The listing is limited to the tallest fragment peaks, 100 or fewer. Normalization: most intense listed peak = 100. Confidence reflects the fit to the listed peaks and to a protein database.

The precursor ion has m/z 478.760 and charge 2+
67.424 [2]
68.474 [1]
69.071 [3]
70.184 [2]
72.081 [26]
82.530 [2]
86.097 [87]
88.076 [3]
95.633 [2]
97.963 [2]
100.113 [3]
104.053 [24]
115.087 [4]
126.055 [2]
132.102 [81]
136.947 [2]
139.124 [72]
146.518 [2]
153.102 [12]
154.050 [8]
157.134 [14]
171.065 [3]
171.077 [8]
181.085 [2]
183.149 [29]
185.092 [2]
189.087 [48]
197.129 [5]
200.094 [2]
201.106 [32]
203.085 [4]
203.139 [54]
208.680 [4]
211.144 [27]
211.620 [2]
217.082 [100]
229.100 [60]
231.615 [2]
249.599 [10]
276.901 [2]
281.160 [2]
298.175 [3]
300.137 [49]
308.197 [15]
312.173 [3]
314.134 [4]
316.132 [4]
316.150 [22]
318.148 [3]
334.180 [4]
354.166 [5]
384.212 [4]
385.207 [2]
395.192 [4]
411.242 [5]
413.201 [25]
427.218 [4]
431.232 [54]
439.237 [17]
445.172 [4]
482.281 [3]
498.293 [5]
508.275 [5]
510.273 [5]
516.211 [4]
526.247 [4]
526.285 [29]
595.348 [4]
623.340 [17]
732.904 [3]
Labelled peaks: y(1)+ at 132.102; y(2)+ at 203.139; y(3)+ at 334.180; y(4)+ at 431.232; b(2)+ at 217.082; b(3)+ at 316.150; b(4)+ at 413.201; b(5)+ at 526.285; b(6)+ at 623.340; b(4)-H2O+ at 395.192; b(5)-H2O+ at 508.275; a(2)+ at 189.087; a(4)+ at 385.207; a(5)+ at 498.293; a(6)+ at 595.348; int PL-CO at 183.149; int VP at 197.129; int PM-CO at 201.106; int MA at 203.085; int PL at 211.144; int PM at 229.100; int PMA at 300.137; int PLP at 308.197; int PLPM at 439.237; int PLPMA at 510.273; imm V at 72.081; imm L/I at 86.097; imm M at 104.053
Peptide: SEVPLPMAI
Probability correct: 99%
Chemical formula: C43H73N9O13S; Calculated mass: 955.5049 Da; Explained intensity: 78%; Bond coverage: 7 of 8; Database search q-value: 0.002; Protein: Mucin-16 (MUC16, Q8WXI7); Protein's organism: Homo sapiens; Measured neutral mass: 955.505 Da

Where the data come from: Source species: Homo sapiens. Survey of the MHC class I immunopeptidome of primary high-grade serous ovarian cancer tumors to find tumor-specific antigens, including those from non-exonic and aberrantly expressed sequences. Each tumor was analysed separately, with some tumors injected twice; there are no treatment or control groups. Recorded for this sample: material: ovarian tumor tissue; clinical group: high-grade serous ovarian carcinoma; extract: MHC class I immunoprecipitated peptides (W6/32). Digestion protocol: none (no protease). The instrument used was Q Exactive HF.